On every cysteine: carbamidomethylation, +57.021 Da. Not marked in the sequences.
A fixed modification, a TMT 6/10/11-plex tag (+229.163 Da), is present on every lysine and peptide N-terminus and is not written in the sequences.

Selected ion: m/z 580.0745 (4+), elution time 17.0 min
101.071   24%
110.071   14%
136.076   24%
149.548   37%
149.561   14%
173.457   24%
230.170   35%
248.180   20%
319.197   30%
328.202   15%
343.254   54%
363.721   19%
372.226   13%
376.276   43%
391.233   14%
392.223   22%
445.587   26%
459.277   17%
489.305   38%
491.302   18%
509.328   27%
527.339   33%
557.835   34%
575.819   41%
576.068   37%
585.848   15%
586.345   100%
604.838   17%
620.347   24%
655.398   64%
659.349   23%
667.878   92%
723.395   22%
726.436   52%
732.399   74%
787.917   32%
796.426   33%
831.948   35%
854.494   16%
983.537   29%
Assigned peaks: y1 at 376.276; y2 at 491.302; y3 at 620.347; y4(2+) at 489.305; y5(2+) at 557.835; y5(3+) at 372.226; y6(2+) at 586.345; y6(3+) at 391.233; y7(2+) at 667.878; y7(3+) at 445.587; y8(2+) at 732.399; y9(2+) at 796.426; y10(2+) at 831.948; b1 at 343.254; b3 at 527.339; b4 at 655.398; b5 at 726.436; b6 at 854.494; b7 at 983.537; y8-18(2+) at 723.395; y9-17(2+) at 787.917; b3-18 at 509.328; p-17(4+) at 575.819; imm. Q at 101.071; imm. H at 110.071; imm. Y at 136.076; tag ion at 230.170; p-17(4+) 13C at 576.068
Likeliest peptide: IPSQAQEYGHKEN(+0.98)K, secure, 99%
Formula: C94[13C]12H168N23[15N]3O31
Calculated mass: 2316.2682 Da
Error: +0.3 ppm
Bond coverage: 12 of 13
Source protein: Semenogelin-2 (SEMG2, Q02383)
Neutral mass: 2316.269 Da
Residues whose order the peaks leave open: P2-S3

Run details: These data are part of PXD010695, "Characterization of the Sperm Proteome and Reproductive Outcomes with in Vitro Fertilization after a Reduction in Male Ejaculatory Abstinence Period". Biological source: Homo sapiens. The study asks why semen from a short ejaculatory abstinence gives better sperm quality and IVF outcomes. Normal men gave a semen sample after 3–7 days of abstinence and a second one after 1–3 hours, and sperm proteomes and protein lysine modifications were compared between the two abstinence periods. Recorded for this sample: material: sperm from semen; clinical group: normal. The protein sample was treated with trypsin for digestion. The fragmentation method was HCD, and the measurements were made on Orbitrap Fusion.